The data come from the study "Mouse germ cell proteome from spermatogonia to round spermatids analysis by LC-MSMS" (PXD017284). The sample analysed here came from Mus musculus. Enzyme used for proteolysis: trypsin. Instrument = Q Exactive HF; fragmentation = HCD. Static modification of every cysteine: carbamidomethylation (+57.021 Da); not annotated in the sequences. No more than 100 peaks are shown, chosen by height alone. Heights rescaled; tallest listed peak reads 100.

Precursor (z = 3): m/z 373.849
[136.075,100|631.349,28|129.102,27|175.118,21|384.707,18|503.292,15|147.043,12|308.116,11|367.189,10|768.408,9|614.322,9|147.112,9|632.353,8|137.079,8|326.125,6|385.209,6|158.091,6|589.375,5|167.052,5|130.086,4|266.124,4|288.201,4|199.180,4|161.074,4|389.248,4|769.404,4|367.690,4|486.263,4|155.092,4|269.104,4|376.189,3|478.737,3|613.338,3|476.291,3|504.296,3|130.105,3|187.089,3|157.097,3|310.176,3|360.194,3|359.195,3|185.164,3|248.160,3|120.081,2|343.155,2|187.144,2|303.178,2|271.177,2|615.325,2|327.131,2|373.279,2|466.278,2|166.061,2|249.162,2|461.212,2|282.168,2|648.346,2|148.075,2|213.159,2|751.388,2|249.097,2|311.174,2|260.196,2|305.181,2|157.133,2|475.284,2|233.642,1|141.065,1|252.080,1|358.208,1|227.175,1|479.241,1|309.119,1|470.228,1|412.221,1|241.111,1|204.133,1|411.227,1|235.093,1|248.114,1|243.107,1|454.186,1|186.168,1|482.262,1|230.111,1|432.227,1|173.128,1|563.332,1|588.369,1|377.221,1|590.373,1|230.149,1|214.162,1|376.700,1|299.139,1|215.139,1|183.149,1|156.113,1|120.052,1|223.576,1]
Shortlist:
* YGMHQNTLR, probability 99%
Modified residues: none
Elemental formula: C47H74N16O14S
Theoretical neutral mass: 1118.5291 Da
Share of listed intensity explained: 60%
Bonds covered: 7 of 8
Protein: 60S ribosomal export protein NMD3 (Nmd3, Q99L48)
Residues: 179-187
Peak annotations: 136.075 = Imm-Y; 137.079 = Imm-Y M+1; 158.091 = y1-NH3; 175.118 = y1; 187.144 = TL-CO internal; 215.139 = TL internal; 241.111 = MH-CO internal; 243.107 = QN internal; 266.124 = HQ internal; 269.104 = MH internal; 271.177 = y2-NH3; 288.201 = y2; 326.125 = GMH internal; 327.131 = GMH internal M+1; 384.707 = y6²⁺; 385.209 = y6²⁺ M+1; 389.248 = y3; 454.186 = GMHQ internal; 470.228 = y8-NH3²⁺; 478.737 = y8²⁺; 479.241 = y8²⁺ M+1; 486.263 = y4-NH3; 503.292 = y4; 504.296 = y4 M+1; 613.338 = y5-H2O; 614.322 = y5-NH3; 615.325 = y5-NH3 M+1; 631.349 = y5; 632.353 = y5 M+1; 751.388 = y6-NH3; 768.408 = y6; 769.404 = y6 M+1